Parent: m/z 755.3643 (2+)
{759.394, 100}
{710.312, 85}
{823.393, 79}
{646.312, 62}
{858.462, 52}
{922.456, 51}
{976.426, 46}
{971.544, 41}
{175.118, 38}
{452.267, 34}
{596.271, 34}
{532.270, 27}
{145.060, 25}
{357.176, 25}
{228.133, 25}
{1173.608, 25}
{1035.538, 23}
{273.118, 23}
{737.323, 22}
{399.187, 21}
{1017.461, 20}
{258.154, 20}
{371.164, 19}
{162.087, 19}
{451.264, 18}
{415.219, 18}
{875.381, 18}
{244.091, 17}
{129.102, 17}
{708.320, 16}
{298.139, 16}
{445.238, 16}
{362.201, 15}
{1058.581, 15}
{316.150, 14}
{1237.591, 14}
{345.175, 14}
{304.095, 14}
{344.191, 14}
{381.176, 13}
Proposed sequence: SGQN(deam)SLVINSM(ox)QSK
Conf.: 98%
Next best: -
Mods: deamidation on N4 and oxidation on M11
Chemical formula: C60H104N18O25S
Share of listed intensity explained: 67%
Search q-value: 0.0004
Protein: Hemocyanin C-terminal domain-containing protein (g.21748, A0A1B6F5E8)
Observed mass: 1508.714 Da
Order taken from the database: S1-G2, N4-S5, S10-M11, Q12-K14
Fragment annotation: 129.102 is y1-H2O, 145.060 is b2, 273.118 is b3, 298.139 is internal N(deam)SL-H2O, 316.150 is internal N(deam)SL, 344.191 is y3-H2O, 345.175 is y3-NH3, 362.201 is y3, 415.219 is internal N(deam)SLV, 445.238 is y4-CH4SO, 532.270 is y5-CH4SO, 596.271 is y5, 646.312 is y6-CH4SO, 710.312 is y6, 759.394 is y7-CH4SO, 823.393 is y7, 858.462 is y8-CH4SO, 922.456 is y8, 971.544 is y9-CH4SO, 1035.538 is y9, 1058.581 is y10-CH4SO, 1173.608 is y11-CH4SO, 1237.591 is y11

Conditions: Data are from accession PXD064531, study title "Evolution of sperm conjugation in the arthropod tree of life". The sample: organism: Cuerna striata; material: spermatostyles (pooled from several males); extract: SDS-PAGE gel slice, in-gel tryptic digest; fraction: gel slice 3. Peptides were generated by digestion with trypsin. Measured on Orbitrap Fusion Lumos.